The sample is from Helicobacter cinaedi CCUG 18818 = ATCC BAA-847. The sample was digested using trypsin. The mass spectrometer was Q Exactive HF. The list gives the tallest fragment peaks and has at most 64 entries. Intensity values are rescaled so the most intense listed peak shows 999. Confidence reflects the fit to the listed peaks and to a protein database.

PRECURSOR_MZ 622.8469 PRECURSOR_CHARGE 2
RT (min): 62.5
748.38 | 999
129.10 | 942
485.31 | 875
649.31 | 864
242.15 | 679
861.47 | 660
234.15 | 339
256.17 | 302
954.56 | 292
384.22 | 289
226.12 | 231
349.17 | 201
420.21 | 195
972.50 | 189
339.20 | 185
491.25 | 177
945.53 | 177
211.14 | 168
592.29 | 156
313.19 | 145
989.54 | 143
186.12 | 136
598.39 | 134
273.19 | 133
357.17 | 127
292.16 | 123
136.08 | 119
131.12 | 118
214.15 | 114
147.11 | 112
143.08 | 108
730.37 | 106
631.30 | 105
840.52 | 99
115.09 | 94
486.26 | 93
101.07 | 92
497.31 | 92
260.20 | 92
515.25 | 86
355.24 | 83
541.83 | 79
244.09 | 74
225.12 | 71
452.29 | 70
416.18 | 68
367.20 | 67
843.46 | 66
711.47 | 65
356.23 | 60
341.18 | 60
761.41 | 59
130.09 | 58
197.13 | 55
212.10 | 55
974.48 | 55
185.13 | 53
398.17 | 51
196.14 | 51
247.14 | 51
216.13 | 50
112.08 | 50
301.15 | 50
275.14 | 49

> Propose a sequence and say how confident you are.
{"AALQIVGTAADSK": "99%"}

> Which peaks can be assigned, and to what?
| m/z | ion |
|---|---|
| 147.11 | y1 |
| 234.15 | y2 |
| 349.17 | y3 |
| 420.21 | y4 |
| 491.25 | y5 |
| 592.29 | y6 |
| 649.31 | y7 |
| 748.38 | y8 |
| 861.47 | y9 |
| 143.08 | b2 |
| 256.17 | b3 |
| 384.22 | b4 |
| 497.31 | b5 |
| 129.10 | y1-H2O |
| 130.09 | y1-NH3 |
| 216.13 | y2-H2O |
| 631.30 | y7-H2O |
| 730.37 | y8-H2O |
| 843.46 | y9-H2O |
| 972.50 | y10-NH3 |
| 486.26 | y10-H2O++ |
| 367.20 | b4-NH3 |
| 115.09 | a2 |
| 356.23 | a4 |
| 185.13 | int(AL) |
| 214.15 | int(LQ-CO) |
| 242.15 | int(LQ) |
| 301.15 | int(GTAA) |
| 313.19 | int(ALQ) |
| 355.24 | int(LQI) |
| 101.07 | Imm-Q |

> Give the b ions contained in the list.
b2, b3, b4 and b5.

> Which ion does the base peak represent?
The ion at m/z 748.38 is y8, corresponding to the last 8 residues (VGTAADSK), charge 1+.